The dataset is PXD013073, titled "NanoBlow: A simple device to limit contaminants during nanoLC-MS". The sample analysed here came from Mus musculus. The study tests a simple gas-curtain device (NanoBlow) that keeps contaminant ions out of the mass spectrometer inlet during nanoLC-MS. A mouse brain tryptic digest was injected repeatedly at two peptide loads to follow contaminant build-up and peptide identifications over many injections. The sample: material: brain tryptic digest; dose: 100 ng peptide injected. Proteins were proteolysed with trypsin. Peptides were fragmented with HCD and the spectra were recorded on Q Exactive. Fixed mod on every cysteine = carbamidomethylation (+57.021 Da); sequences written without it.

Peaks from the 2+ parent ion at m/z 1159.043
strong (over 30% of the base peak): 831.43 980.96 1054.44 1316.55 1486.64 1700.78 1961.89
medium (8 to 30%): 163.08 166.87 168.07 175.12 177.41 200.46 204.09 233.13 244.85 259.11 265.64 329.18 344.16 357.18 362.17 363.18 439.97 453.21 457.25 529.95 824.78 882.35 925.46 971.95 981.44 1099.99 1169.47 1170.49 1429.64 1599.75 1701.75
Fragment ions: 175.12 is y1 | 453.21 is y3 | 882.35 is y7 | 1054.44 is y9 | 1169.47 is y10 | 1316.55 is y11 | 1429.64 is y12 | 1486.64 is y13 | 1599.75 is y14 | 1700.78 is y15 | 980.96 is y17++ | 357.18 is b4 | 831.43 is b8 | 971.95 is y17-H2O++ | 329.18 is a4 | 344.16 is PYT-H2O internal | 362.17 is PYT internal
Peptide: IGGEPYTLGLFDTAGQEDYDR - 99%
Modified residues: none; Elemental formula: C102H149N25O37; Calculated monoisotopic mass: 2316.0546 Da; Intensity explained: 62%; Bond coverage: 11 of 20; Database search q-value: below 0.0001; Source protein: Cell division control protein 42 homolog (Cdc42, P60766); Species: Mus musculus; Residues the ladder does not order: I1-E4, P5-Y6, T13-A14, G15-D18, Y19-D20